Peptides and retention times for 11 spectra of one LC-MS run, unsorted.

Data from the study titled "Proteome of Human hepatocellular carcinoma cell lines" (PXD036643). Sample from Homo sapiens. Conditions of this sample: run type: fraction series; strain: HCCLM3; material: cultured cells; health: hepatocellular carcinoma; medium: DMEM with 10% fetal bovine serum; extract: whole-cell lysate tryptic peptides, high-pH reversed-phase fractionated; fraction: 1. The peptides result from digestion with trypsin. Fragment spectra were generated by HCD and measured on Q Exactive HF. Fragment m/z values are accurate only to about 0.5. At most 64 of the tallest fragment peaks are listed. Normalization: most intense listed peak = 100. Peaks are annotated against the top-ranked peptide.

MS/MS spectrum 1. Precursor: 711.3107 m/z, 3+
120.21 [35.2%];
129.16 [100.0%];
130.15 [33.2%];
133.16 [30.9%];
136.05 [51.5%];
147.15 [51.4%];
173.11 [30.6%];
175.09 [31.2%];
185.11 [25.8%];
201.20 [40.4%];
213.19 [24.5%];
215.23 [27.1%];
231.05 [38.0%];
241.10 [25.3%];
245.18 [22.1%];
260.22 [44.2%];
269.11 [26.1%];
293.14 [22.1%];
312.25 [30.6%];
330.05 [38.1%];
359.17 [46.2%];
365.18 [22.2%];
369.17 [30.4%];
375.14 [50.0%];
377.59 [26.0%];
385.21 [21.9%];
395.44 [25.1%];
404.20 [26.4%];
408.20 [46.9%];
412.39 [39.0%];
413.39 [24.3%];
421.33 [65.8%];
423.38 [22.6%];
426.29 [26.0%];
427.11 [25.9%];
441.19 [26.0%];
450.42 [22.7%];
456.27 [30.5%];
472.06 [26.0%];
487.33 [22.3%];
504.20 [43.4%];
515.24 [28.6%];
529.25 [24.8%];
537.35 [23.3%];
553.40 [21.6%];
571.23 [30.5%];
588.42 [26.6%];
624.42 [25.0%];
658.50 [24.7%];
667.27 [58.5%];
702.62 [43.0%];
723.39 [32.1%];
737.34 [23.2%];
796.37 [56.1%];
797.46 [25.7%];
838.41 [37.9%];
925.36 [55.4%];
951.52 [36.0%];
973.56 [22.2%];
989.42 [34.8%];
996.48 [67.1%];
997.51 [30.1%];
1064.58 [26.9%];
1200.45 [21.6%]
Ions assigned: 120.21 immonium F | 129.16 b2++ or y1-H2O | 136.05 immonium Y | 147.15 y1 | 260.22 y2 | 375.14 y3 | 385.21 b3 | 456.27 b4 | 504.20 y4 | 571.23 b5 | 667.27 y5 | 796.37 y6 | 797.46 y6 M+1 | 925.36 y7 | 989.42 b9 | 996.48 y8 | 997.51 y8 M+1 | 1200.45 y10
Potential peptides:
1) KQQADSNC(+57.02)GFAEEYEDLK: 0.99
RT: 43.8 min

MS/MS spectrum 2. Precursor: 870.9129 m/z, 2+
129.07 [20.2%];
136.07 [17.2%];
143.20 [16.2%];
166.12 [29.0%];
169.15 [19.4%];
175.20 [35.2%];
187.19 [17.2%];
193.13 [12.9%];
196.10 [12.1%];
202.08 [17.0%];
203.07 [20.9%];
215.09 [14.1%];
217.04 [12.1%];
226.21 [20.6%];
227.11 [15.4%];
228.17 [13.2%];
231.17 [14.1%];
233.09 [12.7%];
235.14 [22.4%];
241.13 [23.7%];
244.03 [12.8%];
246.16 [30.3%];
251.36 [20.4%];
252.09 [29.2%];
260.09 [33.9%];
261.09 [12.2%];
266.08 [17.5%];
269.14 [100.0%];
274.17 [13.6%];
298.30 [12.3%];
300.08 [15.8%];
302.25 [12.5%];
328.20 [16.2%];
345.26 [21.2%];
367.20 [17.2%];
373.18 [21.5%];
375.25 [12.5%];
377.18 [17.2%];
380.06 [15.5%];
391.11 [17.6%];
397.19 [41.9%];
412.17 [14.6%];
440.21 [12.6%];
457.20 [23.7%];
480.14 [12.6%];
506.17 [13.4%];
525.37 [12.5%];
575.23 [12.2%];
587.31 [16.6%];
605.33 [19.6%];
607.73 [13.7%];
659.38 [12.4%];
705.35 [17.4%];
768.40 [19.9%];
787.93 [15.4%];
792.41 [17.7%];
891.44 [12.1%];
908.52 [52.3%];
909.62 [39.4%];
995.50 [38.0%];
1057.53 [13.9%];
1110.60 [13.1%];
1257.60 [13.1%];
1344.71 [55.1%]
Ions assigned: 136.07 immonium Y | 175.20 y1 | 241.13 a2 | 269.14 b2 | 397.19 b3 | 587.31 y5-H2O | 605.33 y5 | 768.40 y6 | 995.50 y8 | 1110.60 y9 | 1257.60 y10 | 1344.71 y11
Potential peptides:
1) MHQSFDNLYSMVLR: 0.99
RT: 66.3 min

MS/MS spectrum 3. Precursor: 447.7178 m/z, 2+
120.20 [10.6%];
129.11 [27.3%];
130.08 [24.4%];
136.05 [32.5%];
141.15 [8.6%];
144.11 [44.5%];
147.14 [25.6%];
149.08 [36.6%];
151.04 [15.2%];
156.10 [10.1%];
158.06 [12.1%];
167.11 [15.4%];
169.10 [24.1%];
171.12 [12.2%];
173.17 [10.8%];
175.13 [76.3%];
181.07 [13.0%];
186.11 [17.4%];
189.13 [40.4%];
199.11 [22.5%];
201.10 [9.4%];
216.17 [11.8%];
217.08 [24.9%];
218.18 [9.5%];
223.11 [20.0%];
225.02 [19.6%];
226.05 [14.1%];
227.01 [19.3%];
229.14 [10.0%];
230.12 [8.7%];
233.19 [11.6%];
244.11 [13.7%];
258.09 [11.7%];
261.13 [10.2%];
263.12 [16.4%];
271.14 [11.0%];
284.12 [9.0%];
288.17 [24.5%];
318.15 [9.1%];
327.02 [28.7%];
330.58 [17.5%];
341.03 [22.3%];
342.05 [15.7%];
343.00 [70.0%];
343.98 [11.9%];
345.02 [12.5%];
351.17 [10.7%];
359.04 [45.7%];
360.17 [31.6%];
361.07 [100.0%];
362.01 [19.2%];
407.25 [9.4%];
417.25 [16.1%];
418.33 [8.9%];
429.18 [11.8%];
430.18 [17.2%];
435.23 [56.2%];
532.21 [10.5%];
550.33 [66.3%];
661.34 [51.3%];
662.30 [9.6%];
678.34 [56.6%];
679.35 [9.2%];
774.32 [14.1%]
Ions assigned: 120.20 immonium F | 158.06 y1-NH3 | 175.13 y1 | 189.13 a2 | 199.11 b2-H2O | 217.08 b2 | 271.14 y2-NH3 | 288.17 y2 | 345.02 b3 | 417.25 y3-H2O | 435.23 y3 | 550.33 y4 | 678.34 y5 | 679.35 y5 M+1
Potential peptides:
1) DTQDFIR: 0.98
RT: 33.1 min

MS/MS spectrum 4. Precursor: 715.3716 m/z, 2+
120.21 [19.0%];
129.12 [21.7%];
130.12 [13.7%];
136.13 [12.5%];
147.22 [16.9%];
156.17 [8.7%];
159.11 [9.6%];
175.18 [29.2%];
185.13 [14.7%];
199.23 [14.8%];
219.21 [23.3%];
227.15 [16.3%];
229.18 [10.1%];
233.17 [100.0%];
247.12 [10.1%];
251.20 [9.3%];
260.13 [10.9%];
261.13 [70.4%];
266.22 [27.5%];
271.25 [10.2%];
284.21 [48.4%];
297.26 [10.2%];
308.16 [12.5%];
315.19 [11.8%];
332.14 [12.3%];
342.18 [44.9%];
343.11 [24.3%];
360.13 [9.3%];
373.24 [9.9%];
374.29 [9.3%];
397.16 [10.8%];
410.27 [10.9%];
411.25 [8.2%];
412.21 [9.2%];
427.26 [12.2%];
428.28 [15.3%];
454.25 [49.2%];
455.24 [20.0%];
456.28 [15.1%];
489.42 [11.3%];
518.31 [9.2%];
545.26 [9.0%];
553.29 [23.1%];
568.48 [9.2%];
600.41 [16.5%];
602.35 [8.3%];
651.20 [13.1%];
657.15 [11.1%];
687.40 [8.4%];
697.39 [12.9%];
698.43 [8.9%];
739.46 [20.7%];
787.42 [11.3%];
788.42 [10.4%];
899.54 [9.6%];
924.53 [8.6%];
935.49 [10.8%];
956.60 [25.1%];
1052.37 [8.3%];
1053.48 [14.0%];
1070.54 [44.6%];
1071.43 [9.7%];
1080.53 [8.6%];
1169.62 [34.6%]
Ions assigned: 120.21 immonium F | 129.12 y1-H2O | 147.22 y1 | 159.11 immonium W | 233.17 a2 | 261.13 b2 | 266.22 y2-H2O | 284.21 y2 | 332.14 a3 | 342.18 b3-H2O | 360.13 b3 | 397.16 y3 | 454.25 y4 | 455.24 y4 M+1 | 553.29 y5 | 739.46 y6 | 899.54 y7 | 956.60 y8 | 1053.48 y9-NH3 | 1070.54 y9 | 1071.43 y9 M+1 | 1169.62 y10
Potential peptides:
1) IFVNGC(+57.02)WVGIHK: 0.99
RT: 49.5 min

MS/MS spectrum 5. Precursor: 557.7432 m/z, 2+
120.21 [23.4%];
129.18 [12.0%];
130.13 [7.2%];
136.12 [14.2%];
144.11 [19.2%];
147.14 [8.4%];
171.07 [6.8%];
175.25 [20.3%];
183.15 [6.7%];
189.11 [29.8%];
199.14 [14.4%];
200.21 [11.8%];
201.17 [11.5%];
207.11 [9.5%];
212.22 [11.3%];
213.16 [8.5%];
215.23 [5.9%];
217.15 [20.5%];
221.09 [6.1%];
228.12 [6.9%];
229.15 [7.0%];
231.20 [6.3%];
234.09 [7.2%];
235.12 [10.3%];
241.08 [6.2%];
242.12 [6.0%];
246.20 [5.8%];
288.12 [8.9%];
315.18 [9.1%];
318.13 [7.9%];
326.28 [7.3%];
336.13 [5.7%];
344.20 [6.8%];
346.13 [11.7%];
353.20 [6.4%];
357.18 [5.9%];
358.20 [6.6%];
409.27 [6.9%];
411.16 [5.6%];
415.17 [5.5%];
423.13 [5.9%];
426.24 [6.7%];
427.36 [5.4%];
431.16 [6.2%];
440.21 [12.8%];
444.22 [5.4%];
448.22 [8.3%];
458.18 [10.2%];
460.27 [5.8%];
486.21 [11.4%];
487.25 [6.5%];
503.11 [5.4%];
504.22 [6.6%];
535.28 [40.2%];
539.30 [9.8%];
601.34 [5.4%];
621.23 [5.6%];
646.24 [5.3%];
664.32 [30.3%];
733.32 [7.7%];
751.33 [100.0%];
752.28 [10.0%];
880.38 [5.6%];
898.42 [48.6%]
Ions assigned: 120.21 immonium F | 175.25 y1 | 189.11 a2 | 199.14 b2-H2O | 217.15 b2 | 288.12 y2 | 336.13 a3 | 346.13 b3-H2O | 431.16 y3-NH3 | 448.22 y3 | 535.28 y4 | 646.24 y5-H2O | 664.32 y5 | 733.32 y6-H2O | 751.33 y6 | 752.28 y6 M+1 | 880.38 y7-H2O | 898.42 y7
Potential peptides:
1) DTFSESC(+57.02)IR: 0.99
RT: 33.3 min

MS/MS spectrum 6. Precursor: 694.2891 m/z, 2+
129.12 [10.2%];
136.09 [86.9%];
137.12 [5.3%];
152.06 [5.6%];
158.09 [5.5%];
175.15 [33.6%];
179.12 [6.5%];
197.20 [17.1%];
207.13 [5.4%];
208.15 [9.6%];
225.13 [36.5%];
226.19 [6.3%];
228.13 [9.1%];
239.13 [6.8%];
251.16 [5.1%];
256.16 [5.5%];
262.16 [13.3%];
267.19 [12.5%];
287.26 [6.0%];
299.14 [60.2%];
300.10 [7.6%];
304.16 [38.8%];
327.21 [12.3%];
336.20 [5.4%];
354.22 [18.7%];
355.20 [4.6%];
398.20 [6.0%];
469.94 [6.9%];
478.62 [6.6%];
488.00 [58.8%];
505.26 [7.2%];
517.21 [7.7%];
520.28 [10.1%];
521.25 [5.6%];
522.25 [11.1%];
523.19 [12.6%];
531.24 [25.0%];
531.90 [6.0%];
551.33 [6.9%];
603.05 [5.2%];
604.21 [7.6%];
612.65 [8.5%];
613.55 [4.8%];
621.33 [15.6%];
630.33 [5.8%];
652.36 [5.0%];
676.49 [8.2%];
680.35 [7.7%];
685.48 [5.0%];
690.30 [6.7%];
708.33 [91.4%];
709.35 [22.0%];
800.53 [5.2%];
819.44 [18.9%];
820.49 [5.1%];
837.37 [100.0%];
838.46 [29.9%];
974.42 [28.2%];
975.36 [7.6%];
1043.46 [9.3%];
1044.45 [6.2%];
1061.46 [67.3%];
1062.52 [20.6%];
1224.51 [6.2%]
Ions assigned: 158.09 y1-NH3 | 175.15 y1 | 299.14 a2 | 304.16 y2 | 327.21 b2 | 488.00 y8++ | 520.28 y4 | 522.25 y9-H2O++ | 523.19 a4 | 531.24 y9++ | 551.33 b4 | 612.65 y10++ | 621.33 y5 | 652.36 a5 | 680.35 b5 | 685.48 parent-H2O++ | 690.30 y6-H2O | 708.33 y6 | 709.35 y6 M+1 | 819.44 y7-H2O | 820.49 y7-H2O M+1 | 837.37 y7 | 838.46 y7 M+1 | 974.42 y8 | 975.36 y8 M+1 | 1043.46 y9-H2O | 1061.46 y9 | 1062.52 y9 M+1 | 1224.51 y10
Potential peptides:
1) YYSHESTSEER: 0.99
RT: 12.0 min

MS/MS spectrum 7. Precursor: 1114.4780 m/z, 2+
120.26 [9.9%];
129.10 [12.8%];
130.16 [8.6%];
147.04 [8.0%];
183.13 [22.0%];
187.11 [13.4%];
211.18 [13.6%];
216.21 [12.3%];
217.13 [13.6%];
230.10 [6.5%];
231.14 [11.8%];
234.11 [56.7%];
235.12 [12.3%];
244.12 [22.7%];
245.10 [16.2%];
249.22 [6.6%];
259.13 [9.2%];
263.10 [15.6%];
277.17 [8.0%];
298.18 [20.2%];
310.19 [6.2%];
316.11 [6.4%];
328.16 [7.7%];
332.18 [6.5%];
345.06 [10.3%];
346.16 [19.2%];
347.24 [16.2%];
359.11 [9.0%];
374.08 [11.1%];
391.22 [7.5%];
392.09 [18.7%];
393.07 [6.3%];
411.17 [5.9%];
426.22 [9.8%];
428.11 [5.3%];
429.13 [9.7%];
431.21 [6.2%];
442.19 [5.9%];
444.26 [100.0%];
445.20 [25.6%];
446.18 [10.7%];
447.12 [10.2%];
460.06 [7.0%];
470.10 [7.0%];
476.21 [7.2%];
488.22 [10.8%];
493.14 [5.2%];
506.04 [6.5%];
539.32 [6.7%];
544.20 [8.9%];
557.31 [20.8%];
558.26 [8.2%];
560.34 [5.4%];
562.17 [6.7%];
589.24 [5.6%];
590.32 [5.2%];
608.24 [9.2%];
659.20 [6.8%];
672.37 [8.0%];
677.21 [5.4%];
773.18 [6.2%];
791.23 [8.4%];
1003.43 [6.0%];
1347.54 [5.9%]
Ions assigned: 120.26 immonium F | 129.10 y1-H2O | 147.04 y1 | 216.21 a3 or y2-H2O | 217.13 y2-NH3 | 234.11 y2 | 244.12 b3 | 347.24 y3 | 374.08 b4-NH3 | 391.22 b4 | 426.22 y4-H2O | 444.26 y4 | 445.20 y4 M+1 | 488.22 b5-H2O | 506.04 b5 | 539.32 y5-H2O | 557.31 y5 | 558.26 y5 M+1 | 608.24 y11-H2O++ | 672.37 y6 | 1003.43 y9 | 1347.54 y12
Potential peptides:
1) GGEFDEFVNDDTDDDLPISK: 0.99
RT: 64.8 min

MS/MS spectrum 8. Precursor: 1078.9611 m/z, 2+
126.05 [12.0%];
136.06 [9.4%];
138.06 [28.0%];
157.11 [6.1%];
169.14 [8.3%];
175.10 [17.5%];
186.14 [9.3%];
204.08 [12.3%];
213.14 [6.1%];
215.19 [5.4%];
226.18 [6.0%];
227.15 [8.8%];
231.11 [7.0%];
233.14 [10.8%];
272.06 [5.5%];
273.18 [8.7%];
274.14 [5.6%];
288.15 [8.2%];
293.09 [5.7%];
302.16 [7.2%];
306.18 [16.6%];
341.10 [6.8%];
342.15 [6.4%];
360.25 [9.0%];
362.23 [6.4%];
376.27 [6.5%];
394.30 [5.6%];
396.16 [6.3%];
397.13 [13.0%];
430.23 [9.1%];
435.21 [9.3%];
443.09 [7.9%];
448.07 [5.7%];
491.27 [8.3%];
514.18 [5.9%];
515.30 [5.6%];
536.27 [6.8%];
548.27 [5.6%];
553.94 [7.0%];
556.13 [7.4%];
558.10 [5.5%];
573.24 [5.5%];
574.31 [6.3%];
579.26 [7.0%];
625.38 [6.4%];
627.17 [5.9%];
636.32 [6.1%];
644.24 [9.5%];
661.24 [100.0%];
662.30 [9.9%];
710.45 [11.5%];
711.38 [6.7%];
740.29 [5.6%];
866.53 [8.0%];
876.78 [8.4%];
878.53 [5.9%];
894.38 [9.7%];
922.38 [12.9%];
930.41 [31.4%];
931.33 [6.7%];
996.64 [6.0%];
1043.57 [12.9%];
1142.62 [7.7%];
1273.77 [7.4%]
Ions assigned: 136.06 immonium Y | 157.11 y1-H2O | 175.10 y1 | 215.19 b2-H2O | 233.14 b2 | 288.15 y2-H2O | 306.18 y2 | 396.16 b3 | 435.21 y3 | 644.24 y5-NH3 | 661.24 y5 | 662.30 y5 M+1 | 930.41 y8 | 931.33 y8 M+1 | 1043.57 y9 | 1142.62 y10
Potential peptides:
1) TMYETEEMVIPGDPEEMR: 0.99
RT: 61.3 min

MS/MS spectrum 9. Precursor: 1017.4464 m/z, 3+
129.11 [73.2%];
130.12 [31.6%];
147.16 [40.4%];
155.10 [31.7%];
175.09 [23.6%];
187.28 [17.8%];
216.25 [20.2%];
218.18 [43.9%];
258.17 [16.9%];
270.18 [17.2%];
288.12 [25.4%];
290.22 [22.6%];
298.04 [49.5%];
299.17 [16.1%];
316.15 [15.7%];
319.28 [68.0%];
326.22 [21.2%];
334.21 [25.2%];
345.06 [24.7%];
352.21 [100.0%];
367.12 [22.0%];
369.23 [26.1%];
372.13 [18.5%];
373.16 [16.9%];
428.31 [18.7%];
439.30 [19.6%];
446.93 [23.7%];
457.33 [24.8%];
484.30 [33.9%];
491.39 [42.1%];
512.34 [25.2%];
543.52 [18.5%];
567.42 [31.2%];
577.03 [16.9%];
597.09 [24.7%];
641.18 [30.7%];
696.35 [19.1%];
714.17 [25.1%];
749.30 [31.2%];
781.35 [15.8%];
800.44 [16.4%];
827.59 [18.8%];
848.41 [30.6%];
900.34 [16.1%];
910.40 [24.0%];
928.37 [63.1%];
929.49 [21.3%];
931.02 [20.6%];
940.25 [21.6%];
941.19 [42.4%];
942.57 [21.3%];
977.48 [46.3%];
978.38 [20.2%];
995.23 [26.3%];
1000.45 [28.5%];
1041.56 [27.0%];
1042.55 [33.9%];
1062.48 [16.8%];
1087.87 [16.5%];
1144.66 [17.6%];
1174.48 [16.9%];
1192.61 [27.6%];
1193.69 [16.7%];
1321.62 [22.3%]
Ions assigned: 129.11 y1-H2O | 147.16 y1 | 218.18 y2 | 319.28 y3 | 334.21 b3-H2O | 352.21 b3 | 491.39 y5 | 512.34 b4 or b9-H2O++ | 597.09 y11++ | 641.18 b5 | 749.30 y7 | 848.41 y8 | 910.40 b8-H2O | 928.37 b8 | 929.49 b8 M+1 | 977.48 y9 | 978.38 y9 M+1 | 1041.56 b9 | 1062.48 y19++ | 1192.61 y11 | 1193.69 y11 M+1 | 1321.62 y12
Potential peptides:
1) TLHC(+57.02)EGTEINSDDEQESKEVEETATAK: 0.99
RT: 35.7 min

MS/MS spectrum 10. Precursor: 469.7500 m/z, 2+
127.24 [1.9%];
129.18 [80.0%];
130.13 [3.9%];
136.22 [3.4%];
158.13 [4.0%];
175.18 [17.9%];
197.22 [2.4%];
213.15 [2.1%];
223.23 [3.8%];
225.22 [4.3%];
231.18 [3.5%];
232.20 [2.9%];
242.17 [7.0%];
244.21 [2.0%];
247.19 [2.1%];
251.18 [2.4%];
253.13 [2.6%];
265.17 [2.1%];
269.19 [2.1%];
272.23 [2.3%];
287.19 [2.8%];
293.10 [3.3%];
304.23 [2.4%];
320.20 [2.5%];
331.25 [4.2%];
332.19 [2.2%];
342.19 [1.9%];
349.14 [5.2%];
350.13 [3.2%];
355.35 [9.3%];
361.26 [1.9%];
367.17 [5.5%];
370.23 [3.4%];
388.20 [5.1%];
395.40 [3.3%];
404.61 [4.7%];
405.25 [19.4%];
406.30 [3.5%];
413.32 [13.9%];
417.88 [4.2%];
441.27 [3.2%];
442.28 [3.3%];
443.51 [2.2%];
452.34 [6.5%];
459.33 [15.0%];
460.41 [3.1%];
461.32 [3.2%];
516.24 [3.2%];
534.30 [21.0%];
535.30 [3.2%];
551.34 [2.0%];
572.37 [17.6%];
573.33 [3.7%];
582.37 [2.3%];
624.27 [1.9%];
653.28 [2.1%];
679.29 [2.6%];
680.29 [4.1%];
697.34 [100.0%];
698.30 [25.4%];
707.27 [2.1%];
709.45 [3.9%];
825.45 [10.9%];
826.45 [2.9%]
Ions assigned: 136.22 immonium Y | 158.13 y1-NH3 | 175.18 y1 | 225.22 b2-NH3 | 242.17 b2 | 287.19 y2-NH3 | 304.23 y2 | 405.25 y3 or b3 | 413.32 y6++ | 534.30 y4 or b4 | 679.29 y5-H2O | 680.29 y5-NH3 | 697.34 y5 | 698.30 y5 M+1 | 825.45 y6 | 826.45 y6 M+1
Potential peptides:
1) LKYETER: 0.99
RT: 14.4 min

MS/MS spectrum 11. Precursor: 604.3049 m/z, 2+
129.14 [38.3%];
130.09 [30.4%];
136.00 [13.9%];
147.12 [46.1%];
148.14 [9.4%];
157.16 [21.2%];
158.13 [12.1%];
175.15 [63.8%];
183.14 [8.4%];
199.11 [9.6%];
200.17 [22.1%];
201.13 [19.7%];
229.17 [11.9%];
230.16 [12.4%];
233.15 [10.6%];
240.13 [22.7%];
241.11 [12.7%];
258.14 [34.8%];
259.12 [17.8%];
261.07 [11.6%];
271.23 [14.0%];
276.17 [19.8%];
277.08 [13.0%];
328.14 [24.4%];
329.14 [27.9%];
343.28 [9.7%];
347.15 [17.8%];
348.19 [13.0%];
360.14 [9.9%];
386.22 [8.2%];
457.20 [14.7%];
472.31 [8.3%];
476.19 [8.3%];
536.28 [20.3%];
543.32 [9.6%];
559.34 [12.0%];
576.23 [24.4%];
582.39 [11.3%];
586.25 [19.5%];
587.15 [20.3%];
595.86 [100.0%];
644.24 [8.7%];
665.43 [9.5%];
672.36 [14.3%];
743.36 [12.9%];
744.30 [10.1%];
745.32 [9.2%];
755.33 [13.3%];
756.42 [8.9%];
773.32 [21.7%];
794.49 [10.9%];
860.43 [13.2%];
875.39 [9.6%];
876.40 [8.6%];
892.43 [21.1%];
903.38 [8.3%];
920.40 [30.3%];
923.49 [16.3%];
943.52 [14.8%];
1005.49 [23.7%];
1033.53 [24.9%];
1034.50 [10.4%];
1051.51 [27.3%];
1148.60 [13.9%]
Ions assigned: 129.14 a1 | 157.16 y1-H2O | 175.15 y1 | 386.22 a3 | 536.28 y4 | 543.32 b4 | 665.43 y5 | 672.36 b5 | 755.33 b6-H2O | 773.32 b6 | 794.49 y6 | 892.43 a7 | 903.38 b7-NH3 | 920.40 b7 | 923.49 y7 | 1005.49 a8 | 1033.53 b8 | 1051.51 y8
Potential peptides:
1) RQEEETFLR: 0.99
RT: 27.7 min